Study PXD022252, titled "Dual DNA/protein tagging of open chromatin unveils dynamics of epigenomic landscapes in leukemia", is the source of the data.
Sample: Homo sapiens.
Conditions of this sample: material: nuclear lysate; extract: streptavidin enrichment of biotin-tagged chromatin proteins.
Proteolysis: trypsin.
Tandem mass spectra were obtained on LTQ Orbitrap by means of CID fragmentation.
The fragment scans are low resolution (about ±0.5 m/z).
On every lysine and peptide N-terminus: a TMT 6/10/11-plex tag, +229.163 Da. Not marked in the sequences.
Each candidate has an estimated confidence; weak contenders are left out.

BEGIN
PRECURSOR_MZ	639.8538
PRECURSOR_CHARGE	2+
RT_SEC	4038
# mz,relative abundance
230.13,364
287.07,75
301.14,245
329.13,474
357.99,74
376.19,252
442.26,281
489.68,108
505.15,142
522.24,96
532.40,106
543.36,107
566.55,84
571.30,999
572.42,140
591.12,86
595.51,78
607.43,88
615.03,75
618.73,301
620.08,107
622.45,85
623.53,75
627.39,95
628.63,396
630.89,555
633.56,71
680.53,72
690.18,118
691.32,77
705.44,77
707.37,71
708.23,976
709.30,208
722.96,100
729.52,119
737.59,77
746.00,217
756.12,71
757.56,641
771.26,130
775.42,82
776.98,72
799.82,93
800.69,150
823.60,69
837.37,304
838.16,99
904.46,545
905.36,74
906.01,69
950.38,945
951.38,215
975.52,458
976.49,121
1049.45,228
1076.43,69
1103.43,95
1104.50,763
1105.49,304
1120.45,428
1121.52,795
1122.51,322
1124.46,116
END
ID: VLEWFAER (confidence 99%)
Formula: C58[13C]4H92N13[15N]O15
Theoretical neutral mass: 1277.6971 Da
Bonds covered: 7 of 7
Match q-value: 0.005
Peptide ends: one end was not made by the enzyme
Assignments: 287.07 [y2-17], 301.14 [a1], 329.13 [b1], 442.26 [b2], 505.15 [y4-17], 522.24 [y4], 543.36 [a3], 571.30 [b3], 572.42 [b3 isotope], 630.89 [parent-18(2+)], 708.23 [y5], 709.30 [y5 isotope], 837.37 [y6], 904.46 [b5], 905.36 [b5 isotope], 950.38 [y7], 951.38 [y7 isotope], 975.52 [b6], 976.49 [b6 isotope], 1104.50 [b7], 1105.49 [b7 isotope]